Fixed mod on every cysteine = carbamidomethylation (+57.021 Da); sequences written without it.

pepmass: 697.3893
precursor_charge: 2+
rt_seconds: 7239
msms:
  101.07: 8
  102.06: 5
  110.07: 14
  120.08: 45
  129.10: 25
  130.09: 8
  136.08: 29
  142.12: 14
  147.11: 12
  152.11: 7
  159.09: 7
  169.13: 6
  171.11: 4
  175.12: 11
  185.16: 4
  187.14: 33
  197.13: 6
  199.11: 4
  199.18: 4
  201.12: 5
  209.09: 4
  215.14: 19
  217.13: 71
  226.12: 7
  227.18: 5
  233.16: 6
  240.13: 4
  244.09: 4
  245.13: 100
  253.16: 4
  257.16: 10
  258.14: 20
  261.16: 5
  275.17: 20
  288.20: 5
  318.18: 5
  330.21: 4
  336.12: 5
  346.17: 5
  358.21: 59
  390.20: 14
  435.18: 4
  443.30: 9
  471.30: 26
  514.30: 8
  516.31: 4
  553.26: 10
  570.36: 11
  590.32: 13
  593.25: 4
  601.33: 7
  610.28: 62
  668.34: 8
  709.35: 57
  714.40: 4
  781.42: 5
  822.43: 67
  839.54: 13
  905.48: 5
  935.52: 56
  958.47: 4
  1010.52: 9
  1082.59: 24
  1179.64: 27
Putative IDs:
1. LTPFILVGYDQK [near certain, 99%]
Elemental formula: C67H104N14O18; Calculated mass: 1392.7653 Da; Error: -0.9 ppm; Share of listed intensity explained: 83%; Cleavages seen: 10 of 11; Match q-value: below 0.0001; Observed mass: 1392.764 Da; Order not shown by the fragments: L1-T2
Marked peaks:
imm(Q) 101.07
imm(F) 120.08
y1-H2O 129.10
y1-NH3 130.09
imm(Y) 136.08
y1 147.11
TP-CO internal 171.11
a2 187.14
b2-H2O 197.13
TP internal 199.11
IL-CO internal 199.18
b2 215.14
PF-CO internal 217.13
IL internal 227.18
FI-CO internal 233.16
DQ internal 244.09
PF internal 245.13
y2-H2O 257.16
y2-NH3 258.14
FI internal 261.16
y2 275.17
GYD internal 336.12
y6-H2O²⁺ 346.17
PFI internal 358.21
y3 390.20
VGYD internal 435.18
PFIL internal 471.30
y4 553.26
PFILV internal 570.36
y10²⁺ 590.32
y5-NH3 593.25
y5 610.28
y6 709.35
y7 822.43
y8 935.52
y9 1082.59
y10 1179.64

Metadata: Organism(s): Mus musculus. Protease: trypsin.